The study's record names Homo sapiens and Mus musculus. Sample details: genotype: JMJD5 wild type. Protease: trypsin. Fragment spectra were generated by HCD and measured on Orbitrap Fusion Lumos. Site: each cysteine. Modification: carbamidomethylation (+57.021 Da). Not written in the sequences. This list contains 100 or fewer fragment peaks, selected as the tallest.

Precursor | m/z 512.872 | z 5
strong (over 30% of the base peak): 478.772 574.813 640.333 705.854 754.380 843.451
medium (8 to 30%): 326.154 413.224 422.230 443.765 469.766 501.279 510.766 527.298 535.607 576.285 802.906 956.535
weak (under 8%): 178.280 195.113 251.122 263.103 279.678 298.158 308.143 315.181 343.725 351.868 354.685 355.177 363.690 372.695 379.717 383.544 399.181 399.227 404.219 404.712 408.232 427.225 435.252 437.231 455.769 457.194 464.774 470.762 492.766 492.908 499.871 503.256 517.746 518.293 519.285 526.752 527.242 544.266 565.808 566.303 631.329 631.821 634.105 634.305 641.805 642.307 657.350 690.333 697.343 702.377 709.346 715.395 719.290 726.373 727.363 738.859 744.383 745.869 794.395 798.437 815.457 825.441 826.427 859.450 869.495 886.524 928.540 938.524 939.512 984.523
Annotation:
640.333,y10^2
574.813,y9^2
843.451,b7
754.380,y12^2
705.854,y11^2
478.772,b8^2
956.535,b8
443.765,y7^2
535.607,y13^3
422.230,b7^2
413.224,b7-H2O^2
469.766,b8-H2O^2
501.279,y8^2
802.906,y13^2
527.298,b9^2
326.154,PPM internal
826.427,b7-NH3
631.821,y10-NH3^2
363.690,b6-H2O^2
744.383,b6
372.695,b6^2
343.725,y5^2
939.512,b8-NH3
726.373,b6-H2O
527.242,b4-NH3
503.256,y12^3
566.303,y9-NH3^2
518.293,b9-H2O^2
815.457,a7
928.540,a8
745.869,y12-NH3^2
383.544,y9^3
727.363,b6-NH3
938.524,b8-H2O
697.343,y11-NH3^2
825.441,b7-H2O
435.252,y7-NH3^2
457.194,PPMM internal
492.766,y8-NH3^2
631.329,y10-H2O^2
565.808,y9-H2O^2
719.290,PPMMFD internal
195.113,PP internal
984.523,y8-NH3
657.350,b5
794.395,y13-NH3^2
544.266,b4
427.225,y10^3
859.450,y14^2
886.524,y7
869.495,y7-NH3
399.181,b3-NH3
263.103,FD internal
Candidates:
1. QMRQLSVIPPMMFDAEQRRVK: firm, 99%
Modified residues: none
Bond coverage: 12 of 20
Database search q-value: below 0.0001
Residues whose order the peaks leave open: Q1-Q4, A15-E16, Q17-K21